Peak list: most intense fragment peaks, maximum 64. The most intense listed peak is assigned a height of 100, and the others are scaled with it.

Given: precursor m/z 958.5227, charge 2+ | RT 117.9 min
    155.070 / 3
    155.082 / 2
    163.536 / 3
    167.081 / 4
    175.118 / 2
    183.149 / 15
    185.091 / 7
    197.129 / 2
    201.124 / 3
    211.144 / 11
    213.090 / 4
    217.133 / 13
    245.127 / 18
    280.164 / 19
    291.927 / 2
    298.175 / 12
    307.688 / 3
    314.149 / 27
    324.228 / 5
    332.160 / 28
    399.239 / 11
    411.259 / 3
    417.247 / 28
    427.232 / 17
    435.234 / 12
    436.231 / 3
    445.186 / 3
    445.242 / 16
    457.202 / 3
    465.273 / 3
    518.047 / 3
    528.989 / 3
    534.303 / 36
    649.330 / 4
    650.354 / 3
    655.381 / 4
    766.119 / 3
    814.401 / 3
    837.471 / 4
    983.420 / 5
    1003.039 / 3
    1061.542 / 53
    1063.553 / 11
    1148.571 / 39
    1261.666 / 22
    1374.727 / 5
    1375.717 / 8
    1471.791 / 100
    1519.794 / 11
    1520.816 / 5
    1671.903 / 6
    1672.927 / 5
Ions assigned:
- y1, 175.118
- y3, 435.234
- y4, 534.303
- y5, 649.330
- y9, 1061.542
- y10, 1148.571
- y11, 1261.666
- y12, 1374.727
- y13, 1471.791
- y15, 1671.903
- b2, 245.127
- b3, 332.160
- b4, 445.242
- b6, 655.381
- b3-H2O, 314.149
- b4-H2O, 427.232
- a2, 217.133
- a4, 417.247
- internal PS-H2O, 167.081
- internal LP-CO, 183.149
- internal PS, 185.091
- internal VP, 197.129
- internal SL, 201.124
- internal LP, 211.144
- internal PSL-H2O, 280.164
- internal PSL, 298.175
- internal LPI, 324.228
- internal SLPI, 411.259
Peptide matches:
1. FPSLPILSPALMDVPYR (prob. 0.99)
Modified residues: none
Formula: C91H142N20O23S
Precursor error: +1.6 ppm
Intensity explained: 83%
Bonds covered: 11 of 16
Protein: Glycogen debranching enzyme (AGL, P35573)
Precursor neutral mass: 1915.031 Da

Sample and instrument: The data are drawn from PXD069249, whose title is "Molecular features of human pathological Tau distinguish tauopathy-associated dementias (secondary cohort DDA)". organism=Homo sapiens. Recorded for this sample: material: brain tissue, Brodmann area 39; extract: sarkosyl-insoluble fraction; clinical group: Pick's disease. Digestion of the proteins employed trypsin. The measurements used Q Exactive HF as the mass spectrometer and HCD for fragmentation.